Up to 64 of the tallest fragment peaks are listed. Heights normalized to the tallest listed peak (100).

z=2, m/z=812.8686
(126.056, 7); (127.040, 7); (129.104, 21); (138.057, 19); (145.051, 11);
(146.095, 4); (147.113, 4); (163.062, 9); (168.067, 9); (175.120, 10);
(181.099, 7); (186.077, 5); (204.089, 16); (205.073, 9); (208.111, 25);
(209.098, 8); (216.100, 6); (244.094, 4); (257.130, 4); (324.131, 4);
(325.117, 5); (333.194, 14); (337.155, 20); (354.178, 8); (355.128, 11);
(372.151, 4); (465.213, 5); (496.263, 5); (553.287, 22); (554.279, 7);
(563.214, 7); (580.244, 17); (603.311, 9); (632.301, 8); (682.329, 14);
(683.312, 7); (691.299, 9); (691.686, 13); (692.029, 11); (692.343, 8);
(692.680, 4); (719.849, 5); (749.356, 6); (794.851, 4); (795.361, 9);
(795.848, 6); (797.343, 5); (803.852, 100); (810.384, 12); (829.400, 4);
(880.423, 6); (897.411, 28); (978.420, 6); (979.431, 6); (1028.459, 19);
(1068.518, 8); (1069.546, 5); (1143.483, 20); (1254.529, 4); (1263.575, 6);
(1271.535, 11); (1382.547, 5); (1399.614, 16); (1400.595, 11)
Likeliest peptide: QPQQDMSQEGYGTR
Certainty: secure, 99%
Share of listed intensity explained: 56%
Bond coverage: 11 of 13
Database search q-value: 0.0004
Species: Homo sapiens
Measured neutral mass: 1623.723 Da
Specificity: one end was not made by the enzyme
Order taken from the database: Q1-P2, G12-T13
Matched peaks:
(126.056, 7) "?"; (127.040, 7) "?"; (129.104, 21) "?"; (138.057, 19) "?"; (145.051, 11) "?";
(146.095, 4) "?"; (147.113, 4) "?"; (163.062, 9) "?"; (168.067, 9) "?"; (175.120, 10) "y1";
(181.099, 7) "?"; (186.077, 5) "?"; (204.089, 16) "?"; (205.073, 9) "?"; (208.111, 25) "b2-H2O";
(209.098, 8) "b2-NH3"; (216.100, 6) "int SQ"; (244.094, 4) "int QD"; (257.130, 4) "int QQ"; (324.131, 4) "?";
(325.117, 5) "?"; (333.194, 14) "y3"; (337.155, 20) "b3-NH3"; (354.178, 8) "b3"; (355.128, 11) "?";
(372.151, 4) "?"; (465.213, 5) "b4-NH3"; (496.263, 5) "y4"; (553.287, 22) "y5"; (554.279, 7) "?";
(563.214, 7) "?"; (580.244, 17) "b5-NH3"; (603.311, 9) "?"; (632.301, 8) "?"; (682.329, 14) "y6";
(683.312, 7) "?"; (691.299, 9) "y12-H2O(2+)"; (691.686, 13) "?"; (692.029, 11) "?"; (692.343, 8) "?";
(692.680, 4) "?"; (719.849, 5) "?"; (749.356, 6) "?"; (794.851, 4) "?"; (795.361, 9) "?";
(795.848, 6) "?"; (797.343, 5) "b7-H2O"; (803.852, 100) "precursor-H2O(2+)"; (810.384, 12) "y7"; (829.400, 4) "?";
(880.423, 6) "?"; (897.411, 28) "y8"; (978.420, 6) "?"; (979.431, 6) "?"; (1028.459, 19) "y9";
(1068.518, 8) "?"; (1069.546, 5) "?"; (1143.483, 20) "y10"; (1254.529, 4) "y11-NH3"; (1263.575, 6) "?";
(1271.535, 11) "y11"; (1382.547, 5) "y12-NH3"; (1399.614, 16) "y12"; (1400.595, 11) "?"

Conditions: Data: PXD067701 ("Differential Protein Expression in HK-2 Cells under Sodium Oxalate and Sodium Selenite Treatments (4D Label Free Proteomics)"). The sample originates from Homo sapiens. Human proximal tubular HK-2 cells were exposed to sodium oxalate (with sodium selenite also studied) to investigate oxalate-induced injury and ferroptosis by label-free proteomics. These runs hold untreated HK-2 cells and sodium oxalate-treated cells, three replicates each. Sample conditions: strain: HK-2; material: cells; treatment: sodium oxalate. Enzyme used for proteolysis: trypsin. The spectra come from Q Exactive, and fragmentation was by HCD.